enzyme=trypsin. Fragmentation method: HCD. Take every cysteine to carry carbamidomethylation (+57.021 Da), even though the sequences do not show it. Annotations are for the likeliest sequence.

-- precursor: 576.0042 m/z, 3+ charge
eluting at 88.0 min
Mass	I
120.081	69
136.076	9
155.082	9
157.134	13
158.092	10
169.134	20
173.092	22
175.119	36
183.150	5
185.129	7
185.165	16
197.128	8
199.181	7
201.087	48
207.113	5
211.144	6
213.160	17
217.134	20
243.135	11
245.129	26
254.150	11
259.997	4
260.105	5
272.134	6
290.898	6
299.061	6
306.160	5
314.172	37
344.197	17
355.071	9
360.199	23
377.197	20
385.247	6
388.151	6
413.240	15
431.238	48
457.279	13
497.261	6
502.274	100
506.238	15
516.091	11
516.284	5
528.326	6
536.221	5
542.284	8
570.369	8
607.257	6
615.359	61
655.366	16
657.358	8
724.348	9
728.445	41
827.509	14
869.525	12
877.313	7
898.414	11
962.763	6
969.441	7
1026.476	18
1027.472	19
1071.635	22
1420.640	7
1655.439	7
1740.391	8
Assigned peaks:
120.081,Imm-F
157.134,LA-CO internal
158.092,y1-NH3
173.092,a2
175.119,y1
185.129,LA internal
185.165,LV-CO internal
201.087,b2
213.160,LV internal
217.134,PF-CO internal
243.135,EL internal
245.129,PF internal
272.134,y2-NH3
314.172,b3
344.197,PFV internal
360.199,y3
385.247,a4
413.240,b4
431.238,y4
457.279,PFVL internal
502.274,y5
570.369,PFVLL internal
615.359,y6
655.366,b6
728.445,y7
827.509,y8
1071.635,y10
Candidates:
1) AELVLEPFVLLAAANR	0.99
Modifications: none | Elemental formula: C80H132N20O22 | Monoisotopic mass: 1724.9825 Da | Precursor error: +4.8 ppm | Bonds covered: 11 of 15 | Neutral mass: 1724.991 Da | Residues the ladder does not order: A1-E2, L5-E6, P7-F8, A14-N15